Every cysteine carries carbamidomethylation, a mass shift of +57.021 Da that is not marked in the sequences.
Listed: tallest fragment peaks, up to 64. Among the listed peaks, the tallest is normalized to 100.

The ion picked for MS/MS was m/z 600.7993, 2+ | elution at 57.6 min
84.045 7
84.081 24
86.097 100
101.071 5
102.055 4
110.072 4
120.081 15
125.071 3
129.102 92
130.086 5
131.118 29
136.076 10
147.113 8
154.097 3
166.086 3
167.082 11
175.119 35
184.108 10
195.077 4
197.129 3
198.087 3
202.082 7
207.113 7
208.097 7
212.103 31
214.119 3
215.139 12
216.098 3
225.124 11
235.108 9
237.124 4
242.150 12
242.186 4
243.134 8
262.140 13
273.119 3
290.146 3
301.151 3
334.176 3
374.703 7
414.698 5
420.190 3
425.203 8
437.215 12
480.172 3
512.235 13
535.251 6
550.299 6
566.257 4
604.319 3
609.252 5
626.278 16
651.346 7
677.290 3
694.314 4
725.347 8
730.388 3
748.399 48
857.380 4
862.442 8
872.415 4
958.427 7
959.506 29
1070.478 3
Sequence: IQSFVNSYDK
Estimated probability: 99%
Precursor error: +1.5 ppm
Matched intensity: 51%
Protein match: Oligopeptidase F (SAV1000, A0A0H3JQU5)
Measured neutral mass: 1199.584 Da
Residues whose order the peaks leave open: I1-Q2
Fragment matches: [(86.10, "Imm-L/I"), (129.10, "y1-18"), (84.08, "Imm-K-17"), (626.28, "y5"), (120.08, "Imm-F"), (512.24, "y4"), (262.14, "y2"), (242.15, "b2"), (225.12, "b2-17"), (136.08, "Imm-Y"), (147.11, "y1"), (725.35, "y6"), (425.20, "y3"), (84.05, "Imm-Q-17"), (535.25, "y9-18^2"), (130.09, "y1-17"), (609.25, "y5-17"), (101.07, "Imm-Q"), (872.42, "y7"), (334.18, "int SFV"), (301.15, "int VNS"), (480.17, "int NSYD"), (1070.48, "y9-17")]

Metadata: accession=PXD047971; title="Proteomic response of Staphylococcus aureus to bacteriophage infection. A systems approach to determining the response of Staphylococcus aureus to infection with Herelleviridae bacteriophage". The sample was taken from Staphylococcus aureus. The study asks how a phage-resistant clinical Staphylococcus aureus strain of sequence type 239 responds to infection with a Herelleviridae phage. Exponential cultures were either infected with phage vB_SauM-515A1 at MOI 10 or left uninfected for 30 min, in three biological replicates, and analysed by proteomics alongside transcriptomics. Experimental condition: strain: SA191REV (sequence type 239); material: cells; medium: LB. Digestion: trypsin. The instrument in this experiment was Q Exactive HF.